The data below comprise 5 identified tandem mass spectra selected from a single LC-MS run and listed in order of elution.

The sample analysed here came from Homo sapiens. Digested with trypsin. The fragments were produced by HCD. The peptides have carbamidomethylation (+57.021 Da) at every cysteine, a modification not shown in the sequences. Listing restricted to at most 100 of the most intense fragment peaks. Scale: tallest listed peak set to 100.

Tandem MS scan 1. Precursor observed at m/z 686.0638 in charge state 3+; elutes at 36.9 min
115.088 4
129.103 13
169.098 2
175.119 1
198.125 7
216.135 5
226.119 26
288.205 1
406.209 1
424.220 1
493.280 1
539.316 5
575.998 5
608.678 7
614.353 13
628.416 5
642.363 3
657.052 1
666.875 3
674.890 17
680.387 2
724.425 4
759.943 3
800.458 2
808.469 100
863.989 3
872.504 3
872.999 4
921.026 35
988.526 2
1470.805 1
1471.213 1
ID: SKPQPAVPPRPSADLILNR
Confidence: fairly high, 90%
Mods: none
Calculated mass: 2055.1589 Da
Interpreted peaks: 169.098 is int. PA | 175.119 is y1 | 198.125 is b2-H2O | 216.135 is b2 | 226.119 is int. PQ | 424.220 is b4-NH3 | 493.280 is int. PQPAV | 614.353 is y17^3 | 628.416 is y5 | 657.052 is y18^3 | 674.890 is y12^2 | 680.387 is prec-NH3^3 | 724.425 is y13^2 | 759.943 is y14^2 | 808.469 is y15^2 | 863.989 is y16-NH3^2 | 872.504 is y16^2 | 872.999 is y16^2+i | 921.026 is y17^2

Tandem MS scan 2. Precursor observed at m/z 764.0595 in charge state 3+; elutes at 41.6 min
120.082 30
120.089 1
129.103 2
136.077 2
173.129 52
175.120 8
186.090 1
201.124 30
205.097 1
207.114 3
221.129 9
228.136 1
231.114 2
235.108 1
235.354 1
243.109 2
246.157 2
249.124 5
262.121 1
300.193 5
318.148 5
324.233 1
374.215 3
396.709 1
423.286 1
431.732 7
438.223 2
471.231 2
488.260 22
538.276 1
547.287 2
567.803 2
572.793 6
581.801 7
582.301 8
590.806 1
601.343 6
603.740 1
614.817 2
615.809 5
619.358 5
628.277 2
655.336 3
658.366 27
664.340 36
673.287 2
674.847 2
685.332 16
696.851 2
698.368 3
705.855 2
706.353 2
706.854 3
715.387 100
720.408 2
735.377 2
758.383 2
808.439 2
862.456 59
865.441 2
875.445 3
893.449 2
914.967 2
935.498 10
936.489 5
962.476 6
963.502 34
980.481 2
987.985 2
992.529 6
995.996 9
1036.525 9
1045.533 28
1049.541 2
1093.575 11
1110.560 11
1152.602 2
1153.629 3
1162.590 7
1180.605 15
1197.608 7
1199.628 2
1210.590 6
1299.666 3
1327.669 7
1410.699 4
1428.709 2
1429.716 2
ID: TVVYRTSQGTSFTFGGLNQAR
Confidence: high, 99%
Mods: none
Calculated mass: 2289.1502 Da
Interpreted peaks: 120.082 is imm. F | 136.077 is imm. Y | 173.129 is a2 | 175.120 is y1 | 186.090 is int. QG | 201.124 is b2 | 205.097 is int. FG | 207.114 is int. SF-CO | 221.129 is int. FT-CO | 228.136 is int. LN | 231.114 is int. FT-H2O | 235.108 is int. SF | 243.109 is int. NQ | 246.157 is y2 | 249.124 is int. FT | 262.121 is int. FGG | 300.193 is b3 | 374.215 is y3 | 431.732 is y8^2 | 471.231 is y4-NH3 | 488.260 is y4 | 538.276 is b10-H2O^2 | 547.287 is b10^2 | 581.801 is b11-H2O^2 | 582.301 is b11-H2O^2+i | 590.806 is b11^2 | 601.343 is y5 | 619.358 is b5 | 655.336 is b12-H2O^2 | 658.366 is y6 | 664.340 is b12^2 | 698.368 is y7-NH3 | 705.855 is b13-H2O^2 | 706.353 is b13-NH3^2 | 706.854 is b13-NH3^2+i | 715.387 is y7 | 720.408 is b6 | 758.383 is prec-NH3^3 | 862.456 is y8 | 893.449 is b17-NH3^2 | 935.498 is b8 | 963.502 is y9 | 992.529 is b9 | 995.996 is y18^2 | 1036.525 is y19-H2O^2 | 1045.533 is y19^2 | 1093.575 is b10 | 1152.602 is a11 | 1162.590 is b11-H2O | 1180.605 is b11 | 1197.608 is y11 | 1299.666 is a12 | 1327.669 is b12 | 1410.699 is b13-H2O | 1428.709 is b13 | 1429.716 is b13+i

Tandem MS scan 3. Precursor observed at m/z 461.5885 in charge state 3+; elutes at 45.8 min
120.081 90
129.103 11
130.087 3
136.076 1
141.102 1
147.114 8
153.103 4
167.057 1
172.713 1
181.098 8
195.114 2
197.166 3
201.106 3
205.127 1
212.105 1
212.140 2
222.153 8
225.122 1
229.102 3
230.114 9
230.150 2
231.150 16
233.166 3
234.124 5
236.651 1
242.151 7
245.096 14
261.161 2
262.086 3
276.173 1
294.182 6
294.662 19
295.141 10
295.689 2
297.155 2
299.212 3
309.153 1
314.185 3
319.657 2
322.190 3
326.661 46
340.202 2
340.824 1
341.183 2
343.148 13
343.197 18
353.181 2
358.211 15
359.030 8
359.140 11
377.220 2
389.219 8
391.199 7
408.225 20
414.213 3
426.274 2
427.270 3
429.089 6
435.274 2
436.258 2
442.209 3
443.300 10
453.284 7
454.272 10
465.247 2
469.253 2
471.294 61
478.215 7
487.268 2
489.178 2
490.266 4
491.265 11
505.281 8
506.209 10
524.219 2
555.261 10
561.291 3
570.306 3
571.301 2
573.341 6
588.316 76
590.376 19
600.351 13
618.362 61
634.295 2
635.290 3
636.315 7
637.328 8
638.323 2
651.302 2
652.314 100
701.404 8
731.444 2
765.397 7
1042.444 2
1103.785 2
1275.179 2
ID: KTQIFLPM[+15.9949]NFK
Confidence: high, 99%
Mods: oxidation on M8
Calculated mass: 1381.7428 Da
Interpreted peaks: 120.081 is imm. F | 129.103 is y1-H2O | 130.087 is y1-NH3 | 147.114 is y1 | 212.105 is int. TQ-H2O | 212.140 is b2-H2O | 230.114 is int. TQ | 230.150 is b2 | 233.166 is int. IF-CO | 242.151 is int. QI | 245.096 is int. PM[+15.9949] | 261.161 is int. IF | 262.086 is int. M[+15.9949]N | 276.173 is y2-H2O | 294.182 is y2 | 294.662 is y5-CH4SO^2 | 326.661 is y5^2 | 340.202 is b3-H2O | 341.183 is b3-NH3 | 343.197 is int. TQI | 358.211 is b3 | 359.140 is int. PM[+15.9949]N | 389.219 is int. QIF | 391.199 is y3-NH3 | 408.225 is y3 | 443.300 is a4 | 453.284 is b4-H2O | 454.272 is b4-NH3 | 471.294 is b4 | 490.266 is int. TQIF | 491.265 is y4-CH4SO | 506.209 is int. PM[+15.9949]NF | 555.261 is y4 | 588.316 is y5-CH4SO | 600.351 is b5-H2O | 618.362 is b5 | 635.290 is y5-NH3 | 652.314 is y5 | 701.404 is y6-CH4SO | 731.444 is b6 | 765.397 is y6

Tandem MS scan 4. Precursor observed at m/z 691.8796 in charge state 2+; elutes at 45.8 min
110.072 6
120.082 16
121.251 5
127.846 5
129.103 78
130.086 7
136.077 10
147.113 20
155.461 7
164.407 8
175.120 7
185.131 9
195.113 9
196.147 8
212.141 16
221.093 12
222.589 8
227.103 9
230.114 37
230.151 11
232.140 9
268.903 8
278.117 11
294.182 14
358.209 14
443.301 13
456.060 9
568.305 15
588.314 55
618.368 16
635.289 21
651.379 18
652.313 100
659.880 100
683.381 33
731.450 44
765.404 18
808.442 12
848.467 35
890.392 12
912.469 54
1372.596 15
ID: KTQIFLPM[+15.9949]NFK
Confidence: high, 99%
Mods: oxidation on M8
Calculated mass: 1381.7428 Da
Interpreted peaks: 120.082 is imm. F | 129.103 is y1-H2O | 130.086 is y1-NH3 | 147.113 is y1 | 212.141 is b2-H2O | 230.151 is b2 | 294.182 is y2 | 358.209 is b3 | 588.314 is y5-CH4SO | 618.368 is b5 | 635.289 is y5-NH3 | 652.313 is y5 | 659.880 is prec-CH4SO^2 | 731.450 is b6 | 765.404 is y6 | 848.467 is y7-CH4SO | 912.469 is y7

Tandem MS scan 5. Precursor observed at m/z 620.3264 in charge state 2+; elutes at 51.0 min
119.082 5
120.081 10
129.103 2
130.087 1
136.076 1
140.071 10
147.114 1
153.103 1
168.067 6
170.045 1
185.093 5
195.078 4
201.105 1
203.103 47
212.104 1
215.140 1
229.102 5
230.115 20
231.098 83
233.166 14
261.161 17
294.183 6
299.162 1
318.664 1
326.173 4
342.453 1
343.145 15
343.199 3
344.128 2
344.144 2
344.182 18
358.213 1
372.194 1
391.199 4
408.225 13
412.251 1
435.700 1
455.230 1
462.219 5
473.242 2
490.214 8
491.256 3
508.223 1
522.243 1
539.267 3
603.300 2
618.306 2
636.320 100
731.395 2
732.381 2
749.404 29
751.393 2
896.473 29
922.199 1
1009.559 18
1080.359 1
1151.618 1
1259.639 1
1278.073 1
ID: TQ[+0.9840]IFLPMNFK
Confidence: high, 99%
Mods: deamidation on Q2
Calculated mass: 1238.6369 Da
Interpreted peaks: 120.081 is imm. F | 129.103 is y1-H2O | 130.087 is y1-NH3 | 147.114 is y1 | 201.105 is int. PM-CO | 203.103 is a2 | 229.102 is int. PM | 231.098 is b2 | 233.166 is int. IF-CO | 261.161 is int. IF | 294.183 is y2 | 318.664 is y5^2 | 326.173 is b3-H2O | 343.145 is int. PMN | 344.182 is b3 | 358.213 is int. FLP | 391.199 is y3-NH3 | 408.225 is y3 | 473.242 is b4-H2O | 490.214 is int. PMNF | 491.256 is b4 | 522.243 is y4-NH3 | 539.267 is y4 | 636.320 is y5 | 732.381 is y6-NH3 | 749.404 is y6 | 896.473 is y7 | 1009.559 is y8